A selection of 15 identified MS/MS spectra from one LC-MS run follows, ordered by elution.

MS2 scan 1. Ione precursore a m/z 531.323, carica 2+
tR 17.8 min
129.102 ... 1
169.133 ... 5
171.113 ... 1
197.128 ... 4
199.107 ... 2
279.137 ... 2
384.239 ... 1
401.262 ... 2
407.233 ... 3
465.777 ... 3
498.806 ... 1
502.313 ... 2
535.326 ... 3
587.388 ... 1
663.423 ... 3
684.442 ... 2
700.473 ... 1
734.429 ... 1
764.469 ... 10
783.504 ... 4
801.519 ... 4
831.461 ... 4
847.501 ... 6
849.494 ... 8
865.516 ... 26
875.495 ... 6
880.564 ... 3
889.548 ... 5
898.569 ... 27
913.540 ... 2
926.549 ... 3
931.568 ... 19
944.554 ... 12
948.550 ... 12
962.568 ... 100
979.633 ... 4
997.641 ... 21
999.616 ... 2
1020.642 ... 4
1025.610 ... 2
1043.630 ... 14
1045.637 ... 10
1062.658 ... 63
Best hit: VPTTKKKM[+15.9949]L (prob. 99%)
Peak assignments:
mz,ion
279.137,y2
407.233,y3
535.326,y4
663.423,y5
764.469,y6
865.516,y7
962.568,y8
197.128,b2
783.504,b7
465.777,b8^2
700.473,y6-64
801.519,y7-64
847.501,y7-18
898.569,y8-64
944.554,y8-18
169.133,a2
171.113,int PT-28
199.107,int PT
684.442,int PTTKKK

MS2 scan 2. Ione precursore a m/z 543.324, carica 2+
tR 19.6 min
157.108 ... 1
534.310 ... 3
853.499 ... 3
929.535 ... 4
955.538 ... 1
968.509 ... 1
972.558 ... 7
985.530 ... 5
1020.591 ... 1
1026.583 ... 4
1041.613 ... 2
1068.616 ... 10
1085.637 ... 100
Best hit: RPKTVRDTL (prob. 90%)
Peak assignments:
mz,ion
929.535,y8
853.499,b7
534.310,precursor-18^2
1085.637,precursor

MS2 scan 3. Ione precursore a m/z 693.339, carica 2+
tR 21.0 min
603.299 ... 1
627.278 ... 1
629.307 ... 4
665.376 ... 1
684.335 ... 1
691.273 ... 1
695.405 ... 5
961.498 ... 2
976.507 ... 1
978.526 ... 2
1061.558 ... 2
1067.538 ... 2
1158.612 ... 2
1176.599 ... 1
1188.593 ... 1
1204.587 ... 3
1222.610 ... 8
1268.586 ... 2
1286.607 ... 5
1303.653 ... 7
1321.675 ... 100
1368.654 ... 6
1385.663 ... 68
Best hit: YPM[+15.9949]PADQRRHV (prob. 90%)
Peak assignments:
mz,ion
695.405,y5
978.526,y8
1222.610,y10
691.273,b6
1268.586,b10
961.498,y8-17
1061.558,y9-64
1158.612,y10-64
1204.587,y10-18
603.299,y10-17^2
627.278,b6-64
1067.538,b9-64
684.335,precursor-18^2

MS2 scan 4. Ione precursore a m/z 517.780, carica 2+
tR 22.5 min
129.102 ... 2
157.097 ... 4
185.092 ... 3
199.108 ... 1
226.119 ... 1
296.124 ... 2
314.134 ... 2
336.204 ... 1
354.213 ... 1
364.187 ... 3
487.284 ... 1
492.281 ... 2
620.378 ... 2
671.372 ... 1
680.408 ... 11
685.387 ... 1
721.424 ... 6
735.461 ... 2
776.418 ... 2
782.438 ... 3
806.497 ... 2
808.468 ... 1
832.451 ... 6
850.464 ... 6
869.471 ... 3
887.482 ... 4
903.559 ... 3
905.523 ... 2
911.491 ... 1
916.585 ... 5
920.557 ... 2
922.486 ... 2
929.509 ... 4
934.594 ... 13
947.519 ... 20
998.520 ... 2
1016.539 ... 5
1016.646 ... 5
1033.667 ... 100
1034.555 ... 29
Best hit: SPETKKPTF (prob. 99%)
Peak assignments:
mz,ion
364.187,y3
492.281,y4
620.378,y5
721.424,y6
850.464,y7
947.519,y8
185.092,b2
314.134,b3
671.372,b6
869.471,b8
832.451,y7-18
929.509,y8-18
296.124,b3-18
157.097,a2
1034.555,precursor
487.284,int ETKK

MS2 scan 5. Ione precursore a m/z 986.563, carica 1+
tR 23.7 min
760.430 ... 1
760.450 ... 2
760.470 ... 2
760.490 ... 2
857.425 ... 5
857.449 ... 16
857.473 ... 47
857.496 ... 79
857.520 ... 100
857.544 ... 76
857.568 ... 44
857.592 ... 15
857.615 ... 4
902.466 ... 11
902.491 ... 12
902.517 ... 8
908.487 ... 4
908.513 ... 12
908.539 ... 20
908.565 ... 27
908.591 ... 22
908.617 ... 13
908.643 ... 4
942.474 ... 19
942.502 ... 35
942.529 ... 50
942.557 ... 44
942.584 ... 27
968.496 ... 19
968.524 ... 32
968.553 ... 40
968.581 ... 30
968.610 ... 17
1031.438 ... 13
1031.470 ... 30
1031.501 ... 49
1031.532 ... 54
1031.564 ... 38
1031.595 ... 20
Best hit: EPRVGKTSL (prob. 90%)
Peak assignments:
mz,ion
760.470,y7
857.520,y8
968.553,precursor-18

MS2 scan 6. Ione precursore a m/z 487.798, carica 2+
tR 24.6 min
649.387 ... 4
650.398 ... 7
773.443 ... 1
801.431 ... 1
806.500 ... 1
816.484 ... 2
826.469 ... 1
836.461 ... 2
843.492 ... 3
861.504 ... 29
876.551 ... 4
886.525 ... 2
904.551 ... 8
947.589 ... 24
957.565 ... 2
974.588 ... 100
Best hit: APRPPPARL (prob. 90%)
Peak assignments:
mz,ion
650.398,y6
806.500,y7
843.492,b8
886.525,y8-17
826.469,b8-17
974.588,precursor

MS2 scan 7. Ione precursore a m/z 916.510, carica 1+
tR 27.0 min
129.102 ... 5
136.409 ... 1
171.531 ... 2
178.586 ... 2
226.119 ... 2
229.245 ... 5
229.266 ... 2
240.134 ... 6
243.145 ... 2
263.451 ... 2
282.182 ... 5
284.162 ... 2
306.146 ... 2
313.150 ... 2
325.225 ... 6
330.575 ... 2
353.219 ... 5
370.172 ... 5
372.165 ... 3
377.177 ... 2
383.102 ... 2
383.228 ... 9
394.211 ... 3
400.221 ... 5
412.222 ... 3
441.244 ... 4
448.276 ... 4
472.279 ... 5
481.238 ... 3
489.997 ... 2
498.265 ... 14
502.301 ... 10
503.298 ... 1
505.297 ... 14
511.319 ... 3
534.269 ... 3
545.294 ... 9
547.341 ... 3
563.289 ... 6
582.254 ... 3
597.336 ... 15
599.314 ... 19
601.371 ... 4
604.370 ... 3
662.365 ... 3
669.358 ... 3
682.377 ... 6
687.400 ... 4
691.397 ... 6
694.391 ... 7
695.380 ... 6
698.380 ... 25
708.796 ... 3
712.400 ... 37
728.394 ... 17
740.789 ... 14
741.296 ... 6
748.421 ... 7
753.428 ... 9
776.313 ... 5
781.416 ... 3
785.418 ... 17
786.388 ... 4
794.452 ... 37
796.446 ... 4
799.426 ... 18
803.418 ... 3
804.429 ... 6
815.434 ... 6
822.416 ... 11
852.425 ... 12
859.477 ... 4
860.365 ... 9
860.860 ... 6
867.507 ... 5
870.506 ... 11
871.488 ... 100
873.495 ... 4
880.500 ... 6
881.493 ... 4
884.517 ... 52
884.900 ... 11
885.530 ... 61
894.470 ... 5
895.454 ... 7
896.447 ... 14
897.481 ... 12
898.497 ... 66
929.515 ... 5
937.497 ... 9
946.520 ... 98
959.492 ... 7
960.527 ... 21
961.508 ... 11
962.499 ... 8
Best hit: GPASVGKTSL (prob. 99%)
Peak assignments:
mz,ion
448.276,y4
505.297,y5
604.370,y6
691.397,y7
859.477,y9
226.119,b3
313.150,b4
412.222,b5
597.336,b7
698.380,b8
785.418,b9
394.211,b5-18
898.497,precursor-18

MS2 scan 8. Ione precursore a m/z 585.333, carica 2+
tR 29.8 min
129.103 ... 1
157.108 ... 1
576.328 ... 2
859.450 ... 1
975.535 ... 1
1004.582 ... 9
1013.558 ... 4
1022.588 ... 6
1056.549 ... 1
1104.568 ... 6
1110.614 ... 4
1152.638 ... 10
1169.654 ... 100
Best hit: RPTFFARKF (prob. 90%)
Peak assignments:
mz,ion
1013.558,y8
1004.582,b8
859.450,b7-17
576.328,precursor-18^2
1169.654,precursor

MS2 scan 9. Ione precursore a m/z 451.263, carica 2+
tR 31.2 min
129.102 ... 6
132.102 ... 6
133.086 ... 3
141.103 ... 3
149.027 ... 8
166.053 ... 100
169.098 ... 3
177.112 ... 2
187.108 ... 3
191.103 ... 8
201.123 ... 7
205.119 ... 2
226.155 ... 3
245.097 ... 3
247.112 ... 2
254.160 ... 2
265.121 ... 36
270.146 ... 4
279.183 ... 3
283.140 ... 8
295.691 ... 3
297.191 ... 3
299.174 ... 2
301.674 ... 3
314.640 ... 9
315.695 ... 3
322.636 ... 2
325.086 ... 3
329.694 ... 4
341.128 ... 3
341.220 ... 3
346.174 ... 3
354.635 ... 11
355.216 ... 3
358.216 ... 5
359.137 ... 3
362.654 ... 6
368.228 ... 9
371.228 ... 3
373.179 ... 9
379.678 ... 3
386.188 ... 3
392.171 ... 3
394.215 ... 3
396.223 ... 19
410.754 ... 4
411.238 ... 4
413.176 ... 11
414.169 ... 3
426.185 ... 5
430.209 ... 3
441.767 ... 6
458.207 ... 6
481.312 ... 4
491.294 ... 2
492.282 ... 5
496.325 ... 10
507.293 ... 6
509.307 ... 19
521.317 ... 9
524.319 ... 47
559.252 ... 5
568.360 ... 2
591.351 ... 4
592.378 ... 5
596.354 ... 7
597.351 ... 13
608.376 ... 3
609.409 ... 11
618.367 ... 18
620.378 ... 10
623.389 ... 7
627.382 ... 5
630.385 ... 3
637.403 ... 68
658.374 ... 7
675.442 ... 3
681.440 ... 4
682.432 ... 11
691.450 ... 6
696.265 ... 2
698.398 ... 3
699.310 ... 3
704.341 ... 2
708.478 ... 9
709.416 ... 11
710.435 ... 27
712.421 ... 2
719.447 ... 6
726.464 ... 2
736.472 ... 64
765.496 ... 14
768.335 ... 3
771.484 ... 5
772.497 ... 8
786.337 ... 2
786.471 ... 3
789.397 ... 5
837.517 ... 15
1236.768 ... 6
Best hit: KPANILVM[+15.9949] (prob. 99%)
Peak assignments:
mz,ion
166.053,y1
265.121,y2
491.294,y4
226.155,b2
297.191,b3
411.238,b4
524.319,b5
637.403,b6
736.472,b7
201.123,y2-64
247.112,y2-18
279.183,b3-18
507.293,b5-17
620.378,b6-17
719.447,b7-17
496.325,a5
609.409,a6
708.478,a7
141.103,int PA-28
169.098,int PA
283.140,int PAN
341.220,int NIL
396.223,int PANI
509.307,int PANIL
608.376,int PANILV

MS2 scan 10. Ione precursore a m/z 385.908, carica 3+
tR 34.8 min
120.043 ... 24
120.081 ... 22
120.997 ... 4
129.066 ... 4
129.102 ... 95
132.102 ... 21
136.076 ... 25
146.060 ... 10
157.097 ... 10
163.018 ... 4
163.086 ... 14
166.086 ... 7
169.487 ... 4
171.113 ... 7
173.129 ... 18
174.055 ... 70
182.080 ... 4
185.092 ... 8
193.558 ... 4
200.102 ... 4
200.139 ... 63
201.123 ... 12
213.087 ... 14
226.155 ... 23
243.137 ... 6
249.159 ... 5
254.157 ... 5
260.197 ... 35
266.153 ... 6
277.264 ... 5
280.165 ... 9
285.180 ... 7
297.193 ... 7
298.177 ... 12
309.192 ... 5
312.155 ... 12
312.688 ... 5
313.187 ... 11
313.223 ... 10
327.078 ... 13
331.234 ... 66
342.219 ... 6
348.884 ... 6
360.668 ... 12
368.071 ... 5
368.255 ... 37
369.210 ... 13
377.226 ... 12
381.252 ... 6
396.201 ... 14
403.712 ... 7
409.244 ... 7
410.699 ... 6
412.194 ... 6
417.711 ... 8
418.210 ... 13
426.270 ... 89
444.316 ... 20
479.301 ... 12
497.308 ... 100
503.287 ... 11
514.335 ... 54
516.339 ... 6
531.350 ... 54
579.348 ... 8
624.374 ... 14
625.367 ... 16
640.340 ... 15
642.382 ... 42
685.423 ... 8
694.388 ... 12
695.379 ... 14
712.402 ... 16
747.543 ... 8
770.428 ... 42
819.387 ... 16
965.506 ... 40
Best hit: KPSLAQSIAKI (prob. 99%)
Peak assignments:
mz,ion
132.102,y1
260.197,y2
331.234,y3
444.316,y4
531.350,y5
226.155,b2
313.187,b3
157.097,b3^2
426.270,b4
497.308,b5
249.159,b5^2
625.367,b6
712.402,b7
313.223,y3-18
642.382,y6-17
409.244,b4-17
479.301,b5-18
694.388,b7-18
280.165,int PSL-18
298.177,int PSL
369.210,int PSLA

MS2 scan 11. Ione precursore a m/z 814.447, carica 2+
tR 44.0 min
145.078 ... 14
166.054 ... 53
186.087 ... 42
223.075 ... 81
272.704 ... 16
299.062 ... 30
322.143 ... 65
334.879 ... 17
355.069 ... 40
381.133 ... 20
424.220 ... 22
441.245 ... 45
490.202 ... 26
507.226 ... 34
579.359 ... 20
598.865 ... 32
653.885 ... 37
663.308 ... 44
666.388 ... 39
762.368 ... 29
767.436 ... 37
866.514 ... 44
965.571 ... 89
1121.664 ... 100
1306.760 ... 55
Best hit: VPNNKITVVGVGQVGM[+15.9949] (prob. 99%)
Peak assignments:
mz,ion
166.054,y1
223.075,y2
322.143,y3
507.226,y5
663.308,y7
762.368,y8
666.388,b6
767.436,b7
866.514,b8
965.571,b9
1121.664,b11
1306.760,b13
653.885,b13^2
490.202,y5-17
186.087,int GQ

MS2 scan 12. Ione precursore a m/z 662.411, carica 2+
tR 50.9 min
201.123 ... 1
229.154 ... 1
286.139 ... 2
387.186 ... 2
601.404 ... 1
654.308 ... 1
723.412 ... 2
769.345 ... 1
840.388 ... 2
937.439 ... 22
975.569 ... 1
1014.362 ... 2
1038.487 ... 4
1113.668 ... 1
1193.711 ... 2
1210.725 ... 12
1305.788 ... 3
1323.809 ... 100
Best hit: IPRLQDRLLSL (prob. 90%)
Peak assignments:
mz,ion
601.404,y5
1113.668,y9
1210.725,y10
723.412,b6
201.123,y2-18
1193.711,y10-17
975.569,b8-17
1323.809,precursor

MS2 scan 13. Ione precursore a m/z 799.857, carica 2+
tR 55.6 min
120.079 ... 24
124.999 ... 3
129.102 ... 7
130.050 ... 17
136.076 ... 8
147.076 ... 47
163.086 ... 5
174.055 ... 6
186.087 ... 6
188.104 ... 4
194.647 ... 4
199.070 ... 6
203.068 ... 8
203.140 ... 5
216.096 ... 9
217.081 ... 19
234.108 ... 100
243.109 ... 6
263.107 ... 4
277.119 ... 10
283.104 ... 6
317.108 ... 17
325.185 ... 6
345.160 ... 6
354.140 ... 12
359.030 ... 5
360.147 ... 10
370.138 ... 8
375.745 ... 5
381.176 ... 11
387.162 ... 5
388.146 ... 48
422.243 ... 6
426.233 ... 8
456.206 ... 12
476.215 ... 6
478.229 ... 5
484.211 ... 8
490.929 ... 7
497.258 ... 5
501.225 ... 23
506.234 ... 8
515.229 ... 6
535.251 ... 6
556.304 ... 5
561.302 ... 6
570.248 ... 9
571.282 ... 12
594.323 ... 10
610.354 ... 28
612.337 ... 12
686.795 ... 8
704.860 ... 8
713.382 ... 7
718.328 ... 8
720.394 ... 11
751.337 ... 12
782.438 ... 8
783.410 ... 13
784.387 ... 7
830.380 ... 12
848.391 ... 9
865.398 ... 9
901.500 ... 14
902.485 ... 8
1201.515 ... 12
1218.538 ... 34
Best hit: SDNAIM[+15.9949]SLQGNAFSQ (prob. 99%)
Peak assignments:
mz,ion
147.076,y1
234.108,y2
381.176,y3
751.337,y7
203.068,b2
317.108,b3
388.146,b4
501.225,b5
1218.538,b12
130.050,y1-17
216.096,y2-18
217.081,y2-17
370.138,b4-18
784.387,b8-64
1201.515,b12-17
186.087,int NA
243.109,int GNA
476.215,int M[+15.9949]SLQ
120.079,F immonium

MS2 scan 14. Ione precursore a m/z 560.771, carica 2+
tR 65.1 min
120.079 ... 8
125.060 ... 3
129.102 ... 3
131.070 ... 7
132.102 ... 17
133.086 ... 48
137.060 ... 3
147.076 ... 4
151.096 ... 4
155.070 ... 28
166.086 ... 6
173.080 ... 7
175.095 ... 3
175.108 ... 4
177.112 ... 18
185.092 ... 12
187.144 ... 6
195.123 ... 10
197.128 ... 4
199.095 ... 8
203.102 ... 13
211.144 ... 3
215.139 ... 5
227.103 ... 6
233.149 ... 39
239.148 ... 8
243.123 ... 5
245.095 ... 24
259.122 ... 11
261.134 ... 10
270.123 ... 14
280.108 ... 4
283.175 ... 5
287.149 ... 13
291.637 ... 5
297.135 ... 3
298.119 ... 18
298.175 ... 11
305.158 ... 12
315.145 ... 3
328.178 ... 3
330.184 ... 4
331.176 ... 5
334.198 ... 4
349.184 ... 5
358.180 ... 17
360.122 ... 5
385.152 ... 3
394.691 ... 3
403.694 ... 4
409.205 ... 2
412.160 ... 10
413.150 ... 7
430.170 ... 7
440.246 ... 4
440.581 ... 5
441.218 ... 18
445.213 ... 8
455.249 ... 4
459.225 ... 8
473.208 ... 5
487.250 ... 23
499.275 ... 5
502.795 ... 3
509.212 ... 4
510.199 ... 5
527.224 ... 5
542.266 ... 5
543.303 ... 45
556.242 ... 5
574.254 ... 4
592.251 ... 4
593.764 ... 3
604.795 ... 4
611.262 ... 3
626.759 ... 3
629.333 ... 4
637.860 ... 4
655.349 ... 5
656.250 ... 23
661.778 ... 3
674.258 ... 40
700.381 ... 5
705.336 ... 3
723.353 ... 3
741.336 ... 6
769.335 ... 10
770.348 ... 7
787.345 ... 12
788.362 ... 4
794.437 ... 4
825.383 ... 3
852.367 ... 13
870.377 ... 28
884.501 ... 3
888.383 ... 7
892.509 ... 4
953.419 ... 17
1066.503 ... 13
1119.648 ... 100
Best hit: QWDPM[+15.9949]ITTL (prob. 99%)
Peak assignments:
mz,ion
132.102,y1
233.149,y2
334.198,y3
315.145,b2
430.170,b3
527.224,b4
674.258,b5
787.345,b6
888.383,b7
215.139,y2-18
297.135,b2-18
298.119,b2-17
412.160,b3-18
413.150,b3-17
509.212,b4-18
510.199,b4-17
656.250,b5-18
769.335,b6-18
870.377,b7-18
287.149,a2
358.180,int PM[+15.9949]I
360.122,int DPM[+15.9949]
459.225,int PM[+15.9949]IT
473.208,int DPM[+15.9949]I

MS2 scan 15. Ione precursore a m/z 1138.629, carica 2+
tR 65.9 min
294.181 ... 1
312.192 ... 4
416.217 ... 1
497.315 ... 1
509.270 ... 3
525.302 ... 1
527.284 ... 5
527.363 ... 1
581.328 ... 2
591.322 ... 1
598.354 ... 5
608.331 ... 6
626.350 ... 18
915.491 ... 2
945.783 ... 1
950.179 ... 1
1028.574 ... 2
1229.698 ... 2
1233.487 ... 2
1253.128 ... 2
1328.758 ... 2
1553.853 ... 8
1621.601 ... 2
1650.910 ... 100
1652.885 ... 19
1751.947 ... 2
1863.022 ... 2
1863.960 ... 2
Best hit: TPITNVPPEVTVLTNSPVELR (prob. 90%)
Peak assignments:
mz,ion
915.491,y8
1028.574,y9
1553.853,y14
1650.910,y15
312.192,b3
527.284,b5
626.350,b6
294.181,b3-18
509.270,b5-18
598.354,a6
416.217,int LTNS
525.302,int PITNV

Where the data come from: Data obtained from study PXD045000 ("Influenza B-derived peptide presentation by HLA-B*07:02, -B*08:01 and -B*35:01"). Taxonomy: Homo sapiens. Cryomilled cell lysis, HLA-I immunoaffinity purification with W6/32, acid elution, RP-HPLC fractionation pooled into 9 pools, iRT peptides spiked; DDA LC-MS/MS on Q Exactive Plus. Experimental condition: strain: C1R.B*07:02; material: B-lymphoblastoid cells; genotype: transfected with HLA-B*07:02; treatment: uninfected; extract: HLA class I peptides immunopurified with W6/32 antibody; fraction: pool 9. Data were acquired on peptides that had not been treated with a protease.